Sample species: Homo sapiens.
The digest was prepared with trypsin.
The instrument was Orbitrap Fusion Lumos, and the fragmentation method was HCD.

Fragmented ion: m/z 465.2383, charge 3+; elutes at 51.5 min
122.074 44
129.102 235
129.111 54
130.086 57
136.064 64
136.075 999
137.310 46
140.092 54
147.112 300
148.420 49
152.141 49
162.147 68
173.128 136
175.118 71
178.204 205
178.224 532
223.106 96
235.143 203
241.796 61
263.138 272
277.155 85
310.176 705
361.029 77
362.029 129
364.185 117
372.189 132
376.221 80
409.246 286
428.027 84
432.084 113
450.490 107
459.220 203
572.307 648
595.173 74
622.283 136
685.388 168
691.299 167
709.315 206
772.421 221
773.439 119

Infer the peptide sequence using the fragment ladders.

Converting the precursor at m/z 465.2383 (3+) to neutral mass gives 1392.693 Da.

y ladder, read from the C-terminal end, beginning with water plus a proton (19.018):
y1 147.112: +128.094 = K
y2 310.176: +163.064 = Y
y3 409.246: +99.070 = V
y4 572.307: +163.061 = Y
y5 685.388: +113.081 = L/I
y6 772.421: +87.033 = S
Spacing between the final y ion and MH+: 621.28 = a gap of unknown composition

b-ion series, N-terminus onward, starting at 1.007 (a proton):
b ion 372.189: +371.182 = a gap of unknown composition
b ion 459.220: +87.031 = S
b ion 622.283: +163.063 = Y
b ion 709.315: +87.032 = S

These steps get as far as <gap 371.182>SYSLYVYK, leaving the gaps open. I and L are not distinguished.

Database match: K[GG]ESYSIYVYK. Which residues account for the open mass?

- K[GG]E: calculated 371.180, observed 371.182
Its calculated mass is 1392.693 Da, and the precursor gives 1392.693.

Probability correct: 99%
Labelled peaks: 136.075 imm Y, 310.176 y2, 572.307 y4, 147.112 y1, 409.246 y3, 263.138 internal YV, 129.102 y1-H2O, 772.421 y6, 709.315 b5, 235.143 internal YV-CO, 459.220 b3, 685.388 y5, 691.299 b5-H2O, 622.283 b4, 372.189 b2, 364.185 internal YSI, 277.155 internal IY, 376.221 internal IYV, 130.086 y1-NH3